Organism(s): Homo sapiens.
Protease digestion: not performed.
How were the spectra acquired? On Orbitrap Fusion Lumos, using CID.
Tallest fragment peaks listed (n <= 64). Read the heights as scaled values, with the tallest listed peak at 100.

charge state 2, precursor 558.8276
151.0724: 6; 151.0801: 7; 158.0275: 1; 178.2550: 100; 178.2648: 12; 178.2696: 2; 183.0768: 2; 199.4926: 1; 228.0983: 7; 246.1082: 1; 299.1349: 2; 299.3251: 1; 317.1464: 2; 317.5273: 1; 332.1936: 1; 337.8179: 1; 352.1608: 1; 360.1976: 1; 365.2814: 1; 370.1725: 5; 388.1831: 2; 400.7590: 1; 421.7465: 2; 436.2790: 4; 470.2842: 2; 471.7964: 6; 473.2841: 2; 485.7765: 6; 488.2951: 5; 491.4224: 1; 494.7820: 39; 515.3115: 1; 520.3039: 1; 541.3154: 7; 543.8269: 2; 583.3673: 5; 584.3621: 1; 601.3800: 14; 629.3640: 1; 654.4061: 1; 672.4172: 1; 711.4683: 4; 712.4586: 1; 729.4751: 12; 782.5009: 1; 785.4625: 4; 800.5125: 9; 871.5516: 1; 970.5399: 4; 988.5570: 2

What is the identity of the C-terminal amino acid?
K, that is, lysine.

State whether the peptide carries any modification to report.
No modification to report.

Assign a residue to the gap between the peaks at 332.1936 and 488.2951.
The step is 156.1015; arginine (R) has residue mass 156.1011 and matches it.

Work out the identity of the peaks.
332.1936 y3+; 488.2951 y4+; 601.3800 y5+; 729.4751 y6+; 800.5125 y7+; 400.7590 y7++; 871.5516 y8+; 436.2790 y8++; 471.7964 y9++; 515.3115 y10++; 246.1082 b3+; 317.1464 b4+; 388.1831 b5+; 629.3640 b7+; 785.4625 b8+; 421.7465 b9++; 970.5399 b10+; 485.7765 b10++; 470.2842 y4-H2O+; 228.0983 b3-H2O+; 299.1349 b4-H2O+; 370.1725 b5-H2O+

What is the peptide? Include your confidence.
SSAAAKLRGQK
Certainty: very strong, 99%

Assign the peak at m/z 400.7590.
At m/z 400.7590: y7++, corresponding to the last 7 residues (AKLRGQK), charge 2+.

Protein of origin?
Centromere protein V (CENPV, Q7Z7K6), residues 6 to 16.

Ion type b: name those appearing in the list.
b3, b4, b5, b7, b8, b9 and b10.

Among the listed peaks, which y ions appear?
y3, y4, y5, y6, y7, y8, y9 and y10.